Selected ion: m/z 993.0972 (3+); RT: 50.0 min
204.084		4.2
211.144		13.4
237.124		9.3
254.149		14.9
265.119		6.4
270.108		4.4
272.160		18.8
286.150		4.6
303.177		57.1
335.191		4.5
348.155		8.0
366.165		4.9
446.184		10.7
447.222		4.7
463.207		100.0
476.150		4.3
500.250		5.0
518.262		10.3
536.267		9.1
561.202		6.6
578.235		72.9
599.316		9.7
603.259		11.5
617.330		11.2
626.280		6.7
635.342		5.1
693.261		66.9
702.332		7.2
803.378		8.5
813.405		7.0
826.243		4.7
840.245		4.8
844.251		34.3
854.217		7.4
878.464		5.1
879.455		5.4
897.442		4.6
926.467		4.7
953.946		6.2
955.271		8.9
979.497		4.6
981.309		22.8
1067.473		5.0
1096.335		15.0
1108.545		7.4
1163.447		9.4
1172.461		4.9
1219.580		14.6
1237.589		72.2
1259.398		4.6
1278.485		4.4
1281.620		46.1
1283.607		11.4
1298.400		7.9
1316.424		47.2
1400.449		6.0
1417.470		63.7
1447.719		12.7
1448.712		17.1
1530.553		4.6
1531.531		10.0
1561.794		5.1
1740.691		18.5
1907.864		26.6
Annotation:
* 303.177 = y2+ +QR
* 463.207 = y3+ +C(cam)
* 578.235 = y4+ +D
* 693.261 = y5+ +D
* 844.251 = y6+ +C(triox)
* 981.309 = y7+ +H
* 1096.335 = y8+ +D
* 1259.398 = y9+ +Y
* 1316.424 = y10+ +G
* 1417.470 = y11+ +T
* 1530.553 = y12+ +L
* 1740.691 = y14+ +PL
* 272.160 = b3+ +AVT
* 536.267 = b5+ +YT
* 635.342 = b6+ +V
* 878.464 = b8+ +KD
* 979.497 = b9+ +T
* 1108.545 = b10+ +E
* 1237.589 = b11+ +E
* 1447.719 = b13+ +PL
* 286.150 = y2-NH3+
* 446.184 = y3-NH3+
* 561.202 = y4-NH3+
* 826.243 = y6-H2O+
* 1298.400 = y10-H2O+
* 1400.449 = y11-NH3+
* 1163.447 = y19-NH3++
* 254.149 = b3-H2O+
* 518.262 = b5-H2O+
* 617.330 = b6-H2O+
* 1219.580 = b11-H2O+
* 211.144 = PL internal
* 237.124 = TY-CO internal
* 265.119 = TY internal
* 348.155 = TYT-H2O internal
* 366.165 = TYT internal
* 1448.712 = b13+ 13C
Assignment: AVTYTVKDTEEPLLTGYDHC(triox)DDC(cam)QR (0.90)
Chemical formula: C123H189N33O49S2
Theoretical neutral mass: 2976.2753 Da
Error: -1.9 ppm
Protein: CENP-V/GFA domain-containing protein (SMACR_06573, A0A8S8ZSD7)
Neutral mass: 2976.270 Da
Order taken from the database: A1-T3, Y4-T5, K7-D8, P12-L13, Q24-R25

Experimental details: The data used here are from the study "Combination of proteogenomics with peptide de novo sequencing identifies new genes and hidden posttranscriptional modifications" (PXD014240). Sample organism: Sordaria macrospora. Recorded for this sample: strain: R19027 (wild type); genotype: wild type; genome: PRJNA391581; material: mycelium; time: 7 days; medium: BMM liquid medium; method: trypsin digestion, pH 8. Digestion protease: trypsin.